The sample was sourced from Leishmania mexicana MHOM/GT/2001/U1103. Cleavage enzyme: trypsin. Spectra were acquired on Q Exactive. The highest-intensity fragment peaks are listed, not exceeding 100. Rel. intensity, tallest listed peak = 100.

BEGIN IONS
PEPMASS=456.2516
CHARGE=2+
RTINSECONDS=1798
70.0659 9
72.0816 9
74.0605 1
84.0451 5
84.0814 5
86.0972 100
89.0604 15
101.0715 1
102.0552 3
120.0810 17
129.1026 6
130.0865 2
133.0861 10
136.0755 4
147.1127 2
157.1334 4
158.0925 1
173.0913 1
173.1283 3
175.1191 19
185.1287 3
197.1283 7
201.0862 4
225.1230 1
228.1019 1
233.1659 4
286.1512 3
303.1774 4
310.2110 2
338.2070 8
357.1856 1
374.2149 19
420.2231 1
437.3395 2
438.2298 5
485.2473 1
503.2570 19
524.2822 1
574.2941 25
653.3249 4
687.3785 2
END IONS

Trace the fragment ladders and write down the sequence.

The neutral mass of the precursor (m/z 456.2516, 2+) is 910.489 Da.

The y series is read from the C-terminus and starts from water plus a proton (19.018):
y1 175.1191: +156.1013 = R
y2 303.1774: +128.0583 = Q
y3 374.2149: +71.0375 = A
y4 503.2570: +129.0421 = E
y5 574.2941: +71.0371 = A
y6 687.3785: +113.0844 = L/I
Subtracting the last y ion from MH+: 224.12 = unidentified residues

b-ion series, N-terminus onward, starting at 1.007 (a proton):
b? 225.1230: +224.1157 = unidentified residues
b? 338.2070: +113.0840 = L/I

Reading, N- to C-terminus: [224.1157 Da]LAEAQR (unresolved stretches are given as masses). Any L could be I.

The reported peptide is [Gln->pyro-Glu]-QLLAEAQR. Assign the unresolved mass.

[Gln->pyro-Glu]-QL accounts for the 224.1157 gap (calc. 224.116).
Whole peptide: calculated 910.487 Da, measured 910.489.

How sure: confident, 99%
Ions assigned:
175.1191  y1+
303.1774  y2+
374.2149  y3+
503.2570  y4+
574.2941  y5+
687.3785  y6+
225.1230  b2+
338.2070  b3+
158.0925  y1-NH3+
286.1512  y2-NH3+
357.1856  y3-NH3+
485.2473  y4-H2O+
84.0451  a1+
197.1283  a2+
310.2110  a3+
157.1334  internal-LA-CO
173.0913  internal-AE-CO
185.1287  internal-LA
201.0862  internal-AE
86.0972  Imm-L/I
101.0715  Imm-Q
102.0552  Imm-E